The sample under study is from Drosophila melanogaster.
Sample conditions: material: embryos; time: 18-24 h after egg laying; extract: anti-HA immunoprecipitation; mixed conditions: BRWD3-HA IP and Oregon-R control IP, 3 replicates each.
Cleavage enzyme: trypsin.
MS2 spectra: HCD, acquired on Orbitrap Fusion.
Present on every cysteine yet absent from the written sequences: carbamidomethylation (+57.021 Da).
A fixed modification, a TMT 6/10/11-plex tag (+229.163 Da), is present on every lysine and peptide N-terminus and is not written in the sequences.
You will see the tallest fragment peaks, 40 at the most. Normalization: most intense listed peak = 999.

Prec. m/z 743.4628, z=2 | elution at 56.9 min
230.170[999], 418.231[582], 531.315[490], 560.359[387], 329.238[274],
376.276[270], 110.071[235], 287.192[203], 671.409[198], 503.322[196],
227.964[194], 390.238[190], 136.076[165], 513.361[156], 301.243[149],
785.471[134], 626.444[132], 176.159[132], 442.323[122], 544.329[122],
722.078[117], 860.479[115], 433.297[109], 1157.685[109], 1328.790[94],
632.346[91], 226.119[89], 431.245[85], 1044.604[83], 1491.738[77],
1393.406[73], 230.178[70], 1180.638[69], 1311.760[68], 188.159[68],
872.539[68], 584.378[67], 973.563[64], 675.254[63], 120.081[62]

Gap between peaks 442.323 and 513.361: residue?
The peaks are 71.038 apart, matching alanine (A) with residue mass 71.037.

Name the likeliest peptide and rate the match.
VIALGNQQGK (99%)

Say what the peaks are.
230.17 → intact tag
301.24 → a1
329.24 → b1
376.28 → y1
433.30 → y2
442.32 → b2
513.36 → b3
544.33 → y3-NH3
626.44 → b4
671.41 → y4-H2O
860.48 → y6
973.56 → y7
1044.60 → y8
1157.69 → y9

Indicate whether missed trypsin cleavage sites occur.
There are none.

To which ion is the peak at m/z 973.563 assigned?
The peak at m/z 973.563 comes from y7, that is, the last 7 residues (LGNQQGK), charge 1+.

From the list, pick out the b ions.
b1, b2, b3 and b4.

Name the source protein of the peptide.
Polycomb protein esc (esc, Q24338), residues 356 to 365.